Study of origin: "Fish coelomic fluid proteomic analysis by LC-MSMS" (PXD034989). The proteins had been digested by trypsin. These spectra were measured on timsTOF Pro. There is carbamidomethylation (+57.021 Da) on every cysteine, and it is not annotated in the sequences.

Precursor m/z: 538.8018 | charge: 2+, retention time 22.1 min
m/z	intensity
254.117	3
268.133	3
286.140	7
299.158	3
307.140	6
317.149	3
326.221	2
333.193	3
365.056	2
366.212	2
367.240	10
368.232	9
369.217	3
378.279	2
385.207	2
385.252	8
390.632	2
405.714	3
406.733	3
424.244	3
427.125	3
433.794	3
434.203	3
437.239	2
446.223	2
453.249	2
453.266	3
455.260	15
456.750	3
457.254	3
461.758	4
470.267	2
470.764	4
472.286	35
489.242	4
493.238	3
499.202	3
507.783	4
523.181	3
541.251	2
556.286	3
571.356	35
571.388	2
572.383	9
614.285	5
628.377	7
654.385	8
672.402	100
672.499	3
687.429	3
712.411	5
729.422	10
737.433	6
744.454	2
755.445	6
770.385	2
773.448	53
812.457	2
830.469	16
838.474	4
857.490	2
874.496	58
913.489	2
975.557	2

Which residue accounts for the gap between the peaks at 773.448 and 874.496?
The gap is 101.048, which matches threonine (T), residue mass 101.048.

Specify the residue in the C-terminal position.
The residue is arginine (R).

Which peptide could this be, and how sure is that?
* TTTTTVSPLR (0.99)

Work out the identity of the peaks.
y3 at 385.252; y4 at 472.286; y5 at 571.356; y6 at 672.402; y7 at 773.448; y8 at 874.496; y3-NH3 at 368.232; y4-NH3 at 455.260; y6-H2O at 654.385; y7-H2O at 755.445; b3-H2O at 286.140; internal-TVSP at 385.207

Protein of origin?
Inter-alpha-trypsin inhibitor heavy chain H3-like (LOC110494030, A0A8C7VP41, Oncorhynchus mykiss), residues 698 to 707 (shared; other genes: 2).

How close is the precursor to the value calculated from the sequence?
Error in ppm: +1.6 (calculated m/z 538.8009).